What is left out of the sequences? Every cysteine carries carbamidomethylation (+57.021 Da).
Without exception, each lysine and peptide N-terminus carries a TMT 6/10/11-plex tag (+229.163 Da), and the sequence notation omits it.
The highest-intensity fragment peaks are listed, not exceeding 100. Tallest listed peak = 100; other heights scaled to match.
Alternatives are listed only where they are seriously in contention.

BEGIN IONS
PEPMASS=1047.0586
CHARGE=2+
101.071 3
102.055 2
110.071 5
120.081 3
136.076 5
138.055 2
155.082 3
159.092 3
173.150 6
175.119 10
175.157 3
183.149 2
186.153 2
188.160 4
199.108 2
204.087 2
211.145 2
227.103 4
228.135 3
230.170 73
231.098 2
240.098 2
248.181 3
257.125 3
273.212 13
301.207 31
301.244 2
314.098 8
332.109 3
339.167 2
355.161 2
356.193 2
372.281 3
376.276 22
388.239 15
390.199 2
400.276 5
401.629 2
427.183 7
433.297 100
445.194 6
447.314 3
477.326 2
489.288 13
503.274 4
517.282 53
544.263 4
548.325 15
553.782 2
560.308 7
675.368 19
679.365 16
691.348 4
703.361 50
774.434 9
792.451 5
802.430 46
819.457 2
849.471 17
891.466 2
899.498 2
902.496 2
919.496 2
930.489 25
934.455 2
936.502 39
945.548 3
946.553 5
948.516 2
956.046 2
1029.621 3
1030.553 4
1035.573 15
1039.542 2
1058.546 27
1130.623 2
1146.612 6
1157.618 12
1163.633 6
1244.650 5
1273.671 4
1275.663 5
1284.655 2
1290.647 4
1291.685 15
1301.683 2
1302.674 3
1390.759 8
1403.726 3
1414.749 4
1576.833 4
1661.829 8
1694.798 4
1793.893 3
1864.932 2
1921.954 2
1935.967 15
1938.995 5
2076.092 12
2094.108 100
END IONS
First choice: ASEWVQQVSGLMDGK
Conf.: 0.99
Mods: only the fixed ones
Chemical formula: C86[13C]8H151N21[15N]2O28S
Monoisotopic mass: 2092.1029 Da
Share of listed intensity explained: 67%
Protein match: Alanine--tRNA ligase, cytoplasmic (AARS1, P49588)
Residues: 916-930
Observed mass: 2092.103 Da
Residues whose order the peaks leave open: none
Fragment assignments:
101.07	Imm-Q
102.06	Imm-E
159.09	Imm-W
228.14	internal VQ
230.17	tag ion
257.13	internal QQ
273.21	a1
301.21	b1
356.19	internal VQQ
376.28	y1
388.24	b2
433.30	y2
489.29	a3
517.28	b3
548.33	y3
675.37	a4
679.37	y4
703.36	b4
774.43	y5-H2O
792.45	y5
802.43	b5
849.47	y6
902.50	a6
930.49	b6
936.50	y7
1030.55	a7
1035.57	y8
1058.55	b7
1146.61	y9-NH3
1157.62	b8
1163.63	y9
1244.65	b9
1273.67	y10-H2O
1291.69	y10
1390.76	y11
1414.75	b11
1576.83	y12

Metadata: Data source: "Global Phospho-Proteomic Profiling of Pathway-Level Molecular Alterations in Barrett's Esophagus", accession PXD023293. Species sampled: Homo sapiens. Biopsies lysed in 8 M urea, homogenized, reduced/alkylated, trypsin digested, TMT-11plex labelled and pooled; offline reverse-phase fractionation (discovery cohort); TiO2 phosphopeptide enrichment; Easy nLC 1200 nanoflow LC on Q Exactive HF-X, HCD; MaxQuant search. Experimental condition: material: esophageal biopsy; multiplexed: Barrett's esophagus, paired adjacent normal and non-Barrett's control biopsies. Peptides were generated by digestion with trypsin. Spectra were acquired on Q Exactive HF-X. These are deconvoluted peaks, so an ion of higher charge, the precursor included, can appear at its 1+ m/z.